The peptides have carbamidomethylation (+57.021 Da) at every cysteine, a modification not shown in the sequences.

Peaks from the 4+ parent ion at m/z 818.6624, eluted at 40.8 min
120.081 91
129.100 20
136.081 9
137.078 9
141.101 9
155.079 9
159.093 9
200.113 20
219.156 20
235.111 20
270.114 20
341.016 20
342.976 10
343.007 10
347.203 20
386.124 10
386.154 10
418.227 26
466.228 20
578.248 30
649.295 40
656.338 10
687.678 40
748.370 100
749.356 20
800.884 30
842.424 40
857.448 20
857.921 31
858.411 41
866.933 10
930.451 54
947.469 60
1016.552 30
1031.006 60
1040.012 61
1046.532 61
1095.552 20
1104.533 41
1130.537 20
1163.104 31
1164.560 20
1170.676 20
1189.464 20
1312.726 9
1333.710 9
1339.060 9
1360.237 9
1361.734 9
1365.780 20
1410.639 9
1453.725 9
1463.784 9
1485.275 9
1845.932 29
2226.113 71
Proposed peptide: ELEEKHNIHCNLTLLFSFVQAVACAEAK
Probability correct: 90%
Alternatives: none in contention
PTMs: only the fixed ones; Molecular formula: C144H227N39O44S2; Calculated mass: 3270.6166 Da; Intensity explained: 54%; Cleavages seen: 7 of 27; Observed mass: 3270.620 Da
Assigned peaks: [(748.37, "y7"), (120.08, "immonium F"), (2226.11, "b18"), (1040.01, "b17++"), (1046.53, "y10"), (947.47, "y9"), (1031.01, "b17-H2O++"), (930.45, "y9-NH3"), (1104.53, "b18-H2O++"), (649.30, "y6"), (857.92, "b14-NH3++"), (1163.10, "b19++"), (800.88, "b13-H2O++"), (418.23, "y4"), (749.36, "b6-NH3"), (1130.54, "b9")]

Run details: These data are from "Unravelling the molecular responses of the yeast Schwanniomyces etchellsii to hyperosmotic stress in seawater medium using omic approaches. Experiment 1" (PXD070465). Enzyme: trypsin. Instrument | TripleTOF 6600+.